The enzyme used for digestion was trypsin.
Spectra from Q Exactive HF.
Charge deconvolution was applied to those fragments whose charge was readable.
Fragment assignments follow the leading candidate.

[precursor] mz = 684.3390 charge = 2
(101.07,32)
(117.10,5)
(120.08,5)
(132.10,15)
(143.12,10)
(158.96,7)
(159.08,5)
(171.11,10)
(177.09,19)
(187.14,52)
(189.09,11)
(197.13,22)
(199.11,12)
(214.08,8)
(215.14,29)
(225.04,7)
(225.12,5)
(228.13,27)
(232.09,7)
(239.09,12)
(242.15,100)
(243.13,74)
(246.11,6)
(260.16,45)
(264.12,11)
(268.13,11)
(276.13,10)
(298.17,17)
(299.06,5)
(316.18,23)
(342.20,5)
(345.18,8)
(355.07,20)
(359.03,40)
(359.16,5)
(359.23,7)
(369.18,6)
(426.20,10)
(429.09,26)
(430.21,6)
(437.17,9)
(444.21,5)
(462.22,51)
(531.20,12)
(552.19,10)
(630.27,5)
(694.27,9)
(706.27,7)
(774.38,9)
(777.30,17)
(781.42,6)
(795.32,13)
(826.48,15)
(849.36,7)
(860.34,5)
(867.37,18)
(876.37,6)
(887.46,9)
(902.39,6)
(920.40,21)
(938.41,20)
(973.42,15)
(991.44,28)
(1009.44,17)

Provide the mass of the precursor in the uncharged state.
Taking the proton mass 1.00728 off the m/z and then multiplying by 2 gives 1366.663 Da.

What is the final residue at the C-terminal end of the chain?
L/I, that is, leucine or isoleucine.

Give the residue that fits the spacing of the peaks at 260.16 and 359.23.
The interval measures 99.07 and matches valine (V), residue mass 99.07.

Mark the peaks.
imm(Q): 101.07
y1: 132.10
a2: 187.14
b2-H2O: 197.13
b2: 215.14
y2-H2O: 242.15
y2-NH3: 243.13
y2: 260.16
b3-H2O: 298.17
y3-NH3: 342.20
int(TDAA): 359.16
y3: 359.23
int(TYGD): 437.17
b8-H2O: 849.36
b8: 867.37
b9-H2O: 920.40
b9: 938.41
b10-H2O: 991.44
b10: 1009.44

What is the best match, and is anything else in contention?
TLTYGDTDAAVQL
How sure: 0.99